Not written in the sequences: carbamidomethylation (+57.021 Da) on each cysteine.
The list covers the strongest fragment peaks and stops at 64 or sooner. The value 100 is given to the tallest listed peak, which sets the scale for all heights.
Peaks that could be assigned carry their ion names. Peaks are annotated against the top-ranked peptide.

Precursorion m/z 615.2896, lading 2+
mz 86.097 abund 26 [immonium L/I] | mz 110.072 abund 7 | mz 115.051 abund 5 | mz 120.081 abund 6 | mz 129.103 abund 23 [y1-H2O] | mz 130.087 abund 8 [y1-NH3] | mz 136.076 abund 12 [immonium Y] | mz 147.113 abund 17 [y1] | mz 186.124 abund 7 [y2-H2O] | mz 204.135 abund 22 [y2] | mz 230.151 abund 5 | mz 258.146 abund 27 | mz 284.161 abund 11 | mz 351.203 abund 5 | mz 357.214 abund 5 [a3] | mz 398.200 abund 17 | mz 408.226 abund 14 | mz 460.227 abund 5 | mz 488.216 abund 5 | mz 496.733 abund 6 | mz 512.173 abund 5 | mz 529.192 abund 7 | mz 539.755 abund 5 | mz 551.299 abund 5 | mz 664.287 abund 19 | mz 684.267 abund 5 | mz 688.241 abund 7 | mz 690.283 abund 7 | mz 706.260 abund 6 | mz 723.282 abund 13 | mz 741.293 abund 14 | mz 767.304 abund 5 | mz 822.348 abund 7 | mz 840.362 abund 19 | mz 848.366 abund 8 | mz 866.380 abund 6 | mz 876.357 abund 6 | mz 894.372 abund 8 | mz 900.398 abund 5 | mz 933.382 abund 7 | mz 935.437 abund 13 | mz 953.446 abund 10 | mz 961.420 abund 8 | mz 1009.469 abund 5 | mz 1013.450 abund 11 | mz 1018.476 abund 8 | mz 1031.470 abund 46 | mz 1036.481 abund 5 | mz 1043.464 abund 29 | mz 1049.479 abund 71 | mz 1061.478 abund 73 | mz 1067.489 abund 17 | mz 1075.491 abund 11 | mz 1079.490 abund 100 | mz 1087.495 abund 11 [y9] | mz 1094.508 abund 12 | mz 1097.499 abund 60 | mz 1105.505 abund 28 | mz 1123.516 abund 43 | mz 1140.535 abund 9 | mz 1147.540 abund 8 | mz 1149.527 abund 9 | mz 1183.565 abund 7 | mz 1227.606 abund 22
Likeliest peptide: [+43.0058]-VIETM[+15.9949]YETGK
ID confidence: 40%
Other candidates: n/a

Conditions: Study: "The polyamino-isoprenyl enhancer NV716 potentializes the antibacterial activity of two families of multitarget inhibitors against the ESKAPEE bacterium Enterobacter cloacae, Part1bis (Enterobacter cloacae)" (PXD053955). Sampled organism(s): Enterobacter cloacae. The study tests whether the membrane-permeabilizing enhancer NV716 lets oxadiazolone (OX) and cyclipostin/cyclophostin (CyC) inhibitors act on Enterobacter cloacae. It identifies their protein targets by click-chemistry activity-based protein profiling. Cultures were treated with alkyne probes iBPyneOX or CyC32yne plus NV716, or DMSO plus NV716 as the control. Biotin-clicked proteins were enriched on streptavidin and compared by label-free quantification. Sample conditions: strain: ATCC 23355; material: cell lysate; extract: streptavidin enrichment of click-labelled proteins. Proteins were cut into peptides with trypsin. Instrument for these spectra: Q Exactive Plus. Where isotope peaks gave a fragment's charge, it was converted to its singly charged m/z.